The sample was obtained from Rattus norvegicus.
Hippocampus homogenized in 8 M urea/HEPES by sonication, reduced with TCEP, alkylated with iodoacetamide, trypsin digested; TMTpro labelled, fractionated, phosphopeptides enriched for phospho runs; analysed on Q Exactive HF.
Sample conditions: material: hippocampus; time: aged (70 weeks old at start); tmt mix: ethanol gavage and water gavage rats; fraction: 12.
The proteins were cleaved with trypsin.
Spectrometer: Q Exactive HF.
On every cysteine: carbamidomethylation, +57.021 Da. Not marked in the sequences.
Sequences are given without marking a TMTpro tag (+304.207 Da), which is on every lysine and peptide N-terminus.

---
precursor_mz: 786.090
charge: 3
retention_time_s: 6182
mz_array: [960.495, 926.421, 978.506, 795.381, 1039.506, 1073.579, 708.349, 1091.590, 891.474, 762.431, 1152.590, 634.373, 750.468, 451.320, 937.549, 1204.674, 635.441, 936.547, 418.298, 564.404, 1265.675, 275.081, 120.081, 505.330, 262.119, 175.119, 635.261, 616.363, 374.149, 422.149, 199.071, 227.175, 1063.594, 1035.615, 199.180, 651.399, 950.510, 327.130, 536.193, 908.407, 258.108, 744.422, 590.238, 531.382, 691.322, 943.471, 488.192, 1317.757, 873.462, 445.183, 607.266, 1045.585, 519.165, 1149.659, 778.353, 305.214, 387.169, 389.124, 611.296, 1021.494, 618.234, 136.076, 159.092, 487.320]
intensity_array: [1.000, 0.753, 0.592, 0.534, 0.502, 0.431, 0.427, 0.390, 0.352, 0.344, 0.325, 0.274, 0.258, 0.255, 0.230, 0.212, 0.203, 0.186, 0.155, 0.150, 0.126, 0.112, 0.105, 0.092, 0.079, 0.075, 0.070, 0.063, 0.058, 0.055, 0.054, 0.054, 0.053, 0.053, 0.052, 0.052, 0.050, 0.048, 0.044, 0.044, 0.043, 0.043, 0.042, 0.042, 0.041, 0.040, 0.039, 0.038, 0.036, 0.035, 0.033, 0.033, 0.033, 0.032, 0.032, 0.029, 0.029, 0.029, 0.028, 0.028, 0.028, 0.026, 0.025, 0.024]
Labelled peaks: y1 +R 175.119, y5 611.296, y6 +P 708.349, y7 +S 795.381, y8 +M 926.421, y9 +L 1039.506, y10 +L 1152.590, y11 +L 1265.675, b1 +L 418.298, b2 +S 505.330, b3 +E 634.373, b4 +Q 762.431, b5 +E 891.474, b6 +S 978.506, b7 +L 1091.590, b8 +L 1204.674, b9 +L 1317.757, y6-NH3 691.322, y7-NH3 778.353, y8-H2O 908.407, y9-H2O 1021.494, b2-H2O 487.320, b3-H2O 616.363, b4-H2O 744.422, b5-H2O 873.462, b6-H2O 960.495, b7-H2O 1073.579, a6 950.510, a7 1063.594, LL-CO internal 199.180, LL internal 227.175, EQ internal 258.108, PSMA internal 387.169, imm. F 120.081, whole tag 305.214
Leading candidate: LSEQESLLLLMSPSMAFR
Conf.: 99%
Modifications: only the fixed ones
Chemical formula: C98[13C]7H175N23[15N]2O31S2
Calculated monoisotopic mass: 2355.2503 Da
Intensity explained: 76%
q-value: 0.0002
Taxon: Rattus norvegicus
Measured neutral mass: 2355.248 Da
Residues whose order the peaks leave open: S14-F17